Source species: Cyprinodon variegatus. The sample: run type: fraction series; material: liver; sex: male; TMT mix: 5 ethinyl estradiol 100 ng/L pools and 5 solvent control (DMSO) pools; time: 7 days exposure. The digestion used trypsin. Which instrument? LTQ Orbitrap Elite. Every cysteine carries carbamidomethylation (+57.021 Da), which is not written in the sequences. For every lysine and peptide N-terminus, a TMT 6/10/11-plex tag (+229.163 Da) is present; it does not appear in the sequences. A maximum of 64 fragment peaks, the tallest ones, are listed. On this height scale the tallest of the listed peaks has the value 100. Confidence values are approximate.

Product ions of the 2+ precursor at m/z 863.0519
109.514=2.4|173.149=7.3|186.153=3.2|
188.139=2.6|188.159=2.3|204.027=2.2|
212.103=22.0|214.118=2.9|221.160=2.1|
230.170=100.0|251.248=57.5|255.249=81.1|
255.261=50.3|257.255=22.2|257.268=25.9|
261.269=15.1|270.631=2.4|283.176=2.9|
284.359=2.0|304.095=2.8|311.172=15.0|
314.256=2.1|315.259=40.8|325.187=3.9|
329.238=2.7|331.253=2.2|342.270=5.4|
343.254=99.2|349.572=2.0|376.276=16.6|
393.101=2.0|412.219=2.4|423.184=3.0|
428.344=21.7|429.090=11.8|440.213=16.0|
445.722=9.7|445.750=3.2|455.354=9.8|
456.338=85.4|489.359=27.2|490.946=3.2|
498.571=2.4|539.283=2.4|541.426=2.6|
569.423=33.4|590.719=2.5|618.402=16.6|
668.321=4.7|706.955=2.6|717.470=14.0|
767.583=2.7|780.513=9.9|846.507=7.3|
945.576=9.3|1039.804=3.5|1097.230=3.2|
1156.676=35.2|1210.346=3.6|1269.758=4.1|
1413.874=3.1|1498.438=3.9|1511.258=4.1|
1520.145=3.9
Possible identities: {"LILPNVEVELK": "99%"}
Modified residues: only the fixed ones; Neutral mass: 1724.089 Da; Stretches of unproven order: P4-N5
Ion assignments:
ion	m/z
int PN	212.10
int NV	214.12
cleaved tag	230.17
int PNV	311.17
a1+	315.26
int LPN	325.19
b1+	343.25
y1+	376.28
a2+	428.34
int PNVE	440.21
b2+	456.34
y2+	489.36
int PNVEV	539.28
a3+	541.43
b3+	569.42
y3+	618.40
int PNVEVE	668.32
y4+	717.47
b5+	780.51
y5+	846.51
y6+	945.58
y8+	1156.68
y9+	1269.76